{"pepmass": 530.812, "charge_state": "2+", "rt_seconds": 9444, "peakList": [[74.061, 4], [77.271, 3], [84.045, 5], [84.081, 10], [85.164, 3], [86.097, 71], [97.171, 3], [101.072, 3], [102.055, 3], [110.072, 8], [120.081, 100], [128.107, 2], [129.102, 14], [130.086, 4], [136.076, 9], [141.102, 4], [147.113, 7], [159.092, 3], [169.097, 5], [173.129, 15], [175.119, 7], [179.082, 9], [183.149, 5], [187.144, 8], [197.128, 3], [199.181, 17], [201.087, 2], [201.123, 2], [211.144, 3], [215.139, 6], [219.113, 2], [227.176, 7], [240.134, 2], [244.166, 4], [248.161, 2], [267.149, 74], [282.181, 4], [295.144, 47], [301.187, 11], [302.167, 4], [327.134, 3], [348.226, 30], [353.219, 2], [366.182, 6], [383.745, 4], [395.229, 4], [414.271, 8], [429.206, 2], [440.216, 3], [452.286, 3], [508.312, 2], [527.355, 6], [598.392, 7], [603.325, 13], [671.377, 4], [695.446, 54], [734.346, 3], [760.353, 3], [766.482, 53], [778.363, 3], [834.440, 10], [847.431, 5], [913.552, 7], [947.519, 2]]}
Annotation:
| m/z | ion |
|---|---|
| 147.113 | y1 |
| 244.166 | y2 |
| 301.187 | y3 |
| 414.271 | y4 |
| 527.355 | y5 |
| 598.392 | y6 |
| 695.446 | y7 |
| 348.226 | y7++ |
| 766.482 | y8 |
| 383.745 | y8++ |
| 913.552 | y9 |
| 295.144 | b2 |
| 366.182 | b3 |
| 129.102 | y1-H2O |
| 130.086 | y1-NH3 |
| 267.149 | a2 |
| 141.102 | internal AP-CO |
| 169.097 | internal AP |
| 199.181 | internal IL-CO |
| 219.113 | internal FA |
| 227.176 | internal IL |
| 240.134 | internal APA |
| 282.181 | internal PAI |
| 353.219 | internal APAI |
| 452.286 | internal PAILG |
| 84.081 | immonium K-NH3 |
| 86.097 | immonium L/I |
| 120.081 | immonium F |
Top hit: FFAPAILGPK
Reliability: 0.99
Other contenders: none
Modifications: none
Monoisotopic mass: 1059.6117 Da
Matched intensity: 77%
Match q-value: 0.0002
Source protein: GTPase-activating protein (RasGAP1, P48423)
Protein's organism: Drosophila melanogaster
Order not fixed by the main ion series: none

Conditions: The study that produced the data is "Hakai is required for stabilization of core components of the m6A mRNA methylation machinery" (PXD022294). The sample was taken from Drosophila melanogaster. Recorded for this sample: strain: S2R+; material: cells; genotype: control knockdown (lacZ dsRNA). Cleaved with trypsin. These are HCD spectra acquired on Q Exactive Plus.